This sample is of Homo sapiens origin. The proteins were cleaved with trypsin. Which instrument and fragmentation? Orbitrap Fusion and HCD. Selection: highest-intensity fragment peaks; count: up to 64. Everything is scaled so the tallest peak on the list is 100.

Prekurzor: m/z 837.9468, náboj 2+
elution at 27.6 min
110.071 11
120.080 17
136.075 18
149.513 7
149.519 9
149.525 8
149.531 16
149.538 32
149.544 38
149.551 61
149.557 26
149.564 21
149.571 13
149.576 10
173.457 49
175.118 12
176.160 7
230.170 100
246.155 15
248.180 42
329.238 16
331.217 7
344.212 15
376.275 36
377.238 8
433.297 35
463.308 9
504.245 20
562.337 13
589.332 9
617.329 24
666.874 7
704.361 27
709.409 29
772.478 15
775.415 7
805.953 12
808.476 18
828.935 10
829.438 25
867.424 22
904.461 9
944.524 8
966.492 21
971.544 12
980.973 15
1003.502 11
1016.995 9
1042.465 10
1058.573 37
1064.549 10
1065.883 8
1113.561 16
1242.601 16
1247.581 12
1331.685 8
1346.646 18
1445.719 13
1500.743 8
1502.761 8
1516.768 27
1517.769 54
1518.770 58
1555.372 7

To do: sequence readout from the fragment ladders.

Since the precursor at m/z 837.9468 has charge 2+, its neutral mass is 1673.879 Da.

y series read C-terminus first; origin at water plus a proton (19.018):
y1 376.275: +357.257 = K(+229.16)
y2 433.297: +57.022 = G
y3 562.337: +129.040 = E
y4 709.409: +147.072 = F
y5 808.476: +99.067 = V
y6 971.544: +163.068 = Y
y7 1058.573: +87.029 = S
y9 1331.685: +273.112 = a gap that may be C(+57.02) + L/I, or S + W (this step gives no order)
Final y -> MH+: 343.20 = N with the terminal +229.16

The b-ion series, read from the N-terminus, with a start of 1.007 (one proton):
b1 344.212: +343.205 = N with the terminal +229.16
b2 504.245: +160.033 = C(+57.02)
b3 617.329: +113.084 = L/I
b4 704.361: +87.032 = S
b5 867.424: +163.063 = Y
b6 966.492: +99.068 = V
b7 1113.561: +147.069 = F
b8 1242.601: +129.040 = E
End of the b ladder to MH+ - H2O: 414.27 = a gap that may be G + K(+229.16) (this step gives no order)

Sequence matched: [TMT6plex]-NC[Carbamidomethyl]ISYVFEGK[TMT6plex] (theoretical mass 1673.885 Da). The steps do not tell L from I, so the letters chosen there are not shown by the ladders.

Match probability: 99%
Fragment matches:
376.275 y1
433.297 y2
562.337 y3
709.409 y4
808.476 y5
971.544 y6
1058.573 y7
1331.685 y9
344.212 b1
504.245 b2
617.329 b3
704.361 b4
867.424 b5
966.492 b6
1113.561 b7
1242.601 b8
589.332 a3
829.438 prec-17(2+)
120.080 immonium F
136.075 immonium Y
230.170 tag ion